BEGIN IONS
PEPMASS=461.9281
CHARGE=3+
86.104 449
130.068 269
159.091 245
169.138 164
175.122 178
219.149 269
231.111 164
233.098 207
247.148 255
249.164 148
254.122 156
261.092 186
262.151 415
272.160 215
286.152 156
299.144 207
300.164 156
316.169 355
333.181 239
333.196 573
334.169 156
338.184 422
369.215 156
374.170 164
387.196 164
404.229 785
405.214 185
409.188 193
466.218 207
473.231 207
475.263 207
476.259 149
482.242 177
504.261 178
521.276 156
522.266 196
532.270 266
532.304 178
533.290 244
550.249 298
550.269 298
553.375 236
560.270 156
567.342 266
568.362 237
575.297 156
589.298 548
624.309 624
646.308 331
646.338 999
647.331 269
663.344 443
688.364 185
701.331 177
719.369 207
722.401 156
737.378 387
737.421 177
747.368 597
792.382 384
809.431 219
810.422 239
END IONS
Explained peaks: y1+ +R = 175.12 | y2+ +S = 262.15 | y6+ = 722.40 | y9++ +SFS = 522.27 | b7+ = 809.43 | b7++ = 405.21 | b7-NH3+ = 792.38
Best match: VKLSFSM(ox)SLLSR (0.90)
Chemical formula: C61H106N16O18S | Error: +2.4 ppm | Cleavages seen: 5 of 11 | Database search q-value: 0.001 | Residues whose order the peaks leave open: V1-L3, S4-S6, S8-L10

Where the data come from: The sample analysed here came from Homo sapiens. Conditions of this sample: strain: induced pluripotent stem cell line 606A1, passage 46; material: cell lysate. Digest: trypsin. Analysis was carried out on TripleTOF 5600.